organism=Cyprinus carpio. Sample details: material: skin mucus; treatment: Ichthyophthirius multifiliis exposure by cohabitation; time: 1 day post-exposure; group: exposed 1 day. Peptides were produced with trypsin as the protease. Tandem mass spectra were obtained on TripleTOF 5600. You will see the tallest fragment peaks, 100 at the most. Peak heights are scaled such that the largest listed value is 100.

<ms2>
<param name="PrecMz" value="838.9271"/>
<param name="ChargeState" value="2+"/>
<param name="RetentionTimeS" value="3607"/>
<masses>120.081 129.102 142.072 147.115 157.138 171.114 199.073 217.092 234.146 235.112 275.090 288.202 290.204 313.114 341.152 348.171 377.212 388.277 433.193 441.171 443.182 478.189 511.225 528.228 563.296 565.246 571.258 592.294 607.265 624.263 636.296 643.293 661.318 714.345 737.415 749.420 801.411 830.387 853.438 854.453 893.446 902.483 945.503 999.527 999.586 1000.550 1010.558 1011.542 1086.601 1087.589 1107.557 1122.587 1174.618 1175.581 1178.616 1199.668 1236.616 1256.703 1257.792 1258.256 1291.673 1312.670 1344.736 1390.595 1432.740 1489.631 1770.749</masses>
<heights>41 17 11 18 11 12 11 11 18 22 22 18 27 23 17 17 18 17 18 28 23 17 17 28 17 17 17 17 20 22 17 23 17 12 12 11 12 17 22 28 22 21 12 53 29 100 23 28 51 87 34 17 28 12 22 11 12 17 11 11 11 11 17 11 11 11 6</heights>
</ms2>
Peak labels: 147.115 y1 +K; 234.146 y2 +S; 902.483 y8; 999.527 y9 +P; 1199.668 y11 +LS; 1256.703 y12 +G; 478.189 b5; 129.102 y1-H2O; 120.081 imm F
Possible peptides:
* ADFSGLSPNNDLVLSK [90%]
PTMs: none
Calculated mass: 1675.8417 Da
Precursor error: -1.2 ppm
Bonds covered: 6 of 15
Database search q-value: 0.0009
Neutral mass: 1675.840 Da